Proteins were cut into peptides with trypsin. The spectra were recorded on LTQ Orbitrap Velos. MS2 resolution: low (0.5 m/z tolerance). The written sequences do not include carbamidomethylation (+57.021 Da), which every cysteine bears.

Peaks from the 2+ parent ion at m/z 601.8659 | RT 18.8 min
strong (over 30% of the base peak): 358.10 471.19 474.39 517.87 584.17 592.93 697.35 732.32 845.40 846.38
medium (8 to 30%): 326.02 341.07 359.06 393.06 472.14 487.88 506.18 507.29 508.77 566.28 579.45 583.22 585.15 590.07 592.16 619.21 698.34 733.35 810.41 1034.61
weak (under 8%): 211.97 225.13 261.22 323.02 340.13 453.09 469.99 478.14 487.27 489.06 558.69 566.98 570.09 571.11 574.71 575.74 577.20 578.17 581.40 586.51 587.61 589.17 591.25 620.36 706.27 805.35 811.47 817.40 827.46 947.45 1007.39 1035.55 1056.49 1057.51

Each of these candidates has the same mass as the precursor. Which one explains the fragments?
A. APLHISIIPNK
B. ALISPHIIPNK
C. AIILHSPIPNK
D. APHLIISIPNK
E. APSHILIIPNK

E

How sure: 99%
Peak identities:
- 340.13: y3-H2O
- 341.07: y3-NH3
- 358.10: y3
- 359.06: y3 M+1
- 393.06: b4
- 453.09: y4-H2O
- 471.19: y4
- 472.14: y4 M+1
- 474.39: y8^2+
- 478.14: a5
- 506.18: b5
- 507.29: b5 M+1
- 508.77: y9-H2O^2+
- 517.87: y9^2+
- 566.28: y10^2+ or y5-H2O
- 584.17: y5
- 585.15: y5 M+1
- 592.93: precursor-H2O^2+
- 619.21: b6
- 620.36: b6 M+1
- 697.35: y6
- 698.34: y6 M+1
- 732.32: b7
- 733.35: b7 M+1
- 810.41: y7
- 811.47: y7 M+1
- 817.40: a8
- 827.46: b8-H2O
- 845.40: b8
- 846.38: b8 M+1
- 947.45: y8
- 1034.61: y9
- 1035.55: y9 M+1
- 1056.49: b10
- 1057.51: b10 M+1